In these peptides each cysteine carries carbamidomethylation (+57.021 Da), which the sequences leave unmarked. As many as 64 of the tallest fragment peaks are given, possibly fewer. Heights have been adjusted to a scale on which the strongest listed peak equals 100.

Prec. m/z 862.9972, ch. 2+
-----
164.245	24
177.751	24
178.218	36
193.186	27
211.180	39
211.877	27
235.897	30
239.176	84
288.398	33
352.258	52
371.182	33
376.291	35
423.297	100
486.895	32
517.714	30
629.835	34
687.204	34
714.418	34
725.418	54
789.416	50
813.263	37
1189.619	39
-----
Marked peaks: b4 = 423.297; b2 = 239.176; y7-CH4SO = 725.418; b3 = 352.258; y7 = 789.416; y11 = 1189.619; a2 = 211.180
Assignment: [+26.0157]-VIIAITEGIPVADM[+15.9949]IK
ID confidence: very low
Other possibilities: none
Precursor neutral mass: 1723.980 Da

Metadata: Origin (species): Flavobacterium johnsoniae UW101. Sample conditions: strain: UW101; extract: SDS-PAGE gel bands, trypsin digest. The enzyme used for digestion was trypsin. Mass spectrometer: Orbitrap Fusion Lumos.